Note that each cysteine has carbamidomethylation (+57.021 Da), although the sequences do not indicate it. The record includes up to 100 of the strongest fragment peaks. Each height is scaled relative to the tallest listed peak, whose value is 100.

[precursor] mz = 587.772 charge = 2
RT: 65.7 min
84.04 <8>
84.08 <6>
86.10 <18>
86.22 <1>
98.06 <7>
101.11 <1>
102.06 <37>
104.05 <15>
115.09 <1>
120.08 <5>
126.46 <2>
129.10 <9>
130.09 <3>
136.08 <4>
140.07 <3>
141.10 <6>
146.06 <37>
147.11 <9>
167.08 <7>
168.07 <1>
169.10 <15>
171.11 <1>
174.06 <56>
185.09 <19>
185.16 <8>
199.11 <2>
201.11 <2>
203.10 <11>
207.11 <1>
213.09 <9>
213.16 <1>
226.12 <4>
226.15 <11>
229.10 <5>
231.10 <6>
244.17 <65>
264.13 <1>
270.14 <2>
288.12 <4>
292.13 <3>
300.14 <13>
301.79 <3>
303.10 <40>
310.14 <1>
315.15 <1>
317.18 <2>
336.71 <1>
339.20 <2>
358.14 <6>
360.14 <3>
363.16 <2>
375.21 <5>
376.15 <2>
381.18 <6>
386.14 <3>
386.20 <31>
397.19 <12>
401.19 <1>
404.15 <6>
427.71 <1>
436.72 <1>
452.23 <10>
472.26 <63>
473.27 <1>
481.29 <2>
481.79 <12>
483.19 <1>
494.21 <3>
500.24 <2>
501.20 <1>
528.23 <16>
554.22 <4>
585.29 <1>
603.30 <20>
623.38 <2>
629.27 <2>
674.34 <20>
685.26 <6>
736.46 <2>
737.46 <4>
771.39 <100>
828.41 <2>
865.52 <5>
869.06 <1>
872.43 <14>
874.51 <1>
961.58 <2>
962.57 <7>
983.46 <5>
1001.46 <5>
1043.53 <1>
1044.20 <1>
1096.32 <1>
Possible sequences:
1) (+42.01)-METPAMPMPK (99%)
Modifications: acetylation on the N-terminus
Molecular formula: C50H83N11O15S3
Matched intensity: 78%
Cleavages seen: 9 of 9
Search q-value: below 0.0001
Protein: Uncharacterized protein (SMACR_05521, A0A8S8ZW50)
Location: 1-10
Protein's organism: Sordaria macrospora
Observed mass: 1173.529 Da
Stretches of unproven order: none
Ions assigned: 147.11: y1; 244.17: y2; 375.21: y3; 472.26: y4; 603.30: y5; 674.34: y6; 771.39: y7; 386.20: y7^2+; 872.43: y8; 436.72: y8^2+; 174.06: b1; 303.10: b2; 404.15: b3; 501.20: b4; 129.10: y1-H2O; 130.09: y1-NH3; 226.15: y2-H2O; 427.71: y8-H2O^2+; 386.14: b3-H2O; 483.19: b4-H2O; 554.22: b5-H2O; 685.26: b6-H2O; 146.06: a1; 376.15: a3; 141.10: internal-PA-CO; 169.10: internal-PA; 171.11: internal-TP-CO; 199.11: internal-TP; 201.11: internal-MP-CO; 203.10: internal-ET-CO; 213.09: internal-ET-H2O; 229.10: internal-MP; 231.10: internal-ET; 270.14: internal-TPA; 300.14: internal-PAM; 360.14: internal-MPM; 397.19: internal-PAMP; 528.23: internal-PAMPM; 84.04: imm E-H2O; 84.08: imm K-NH3; 101.11: imm K; 102.06: imm E; 104.05: imm M

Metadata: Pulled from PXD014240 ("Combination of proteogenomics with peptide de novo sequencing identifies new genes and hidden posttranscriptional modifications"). Sample origin: Sordaria macrospora. Sample details: strain: R19027 (wild type); genotype: wild type; genome: PRJNA391581; material: mycelium; time: 7 days; medium: BMM liquid medium; method: trypsin digestion, pH 8. Peptides were produced with trypsin as the protease.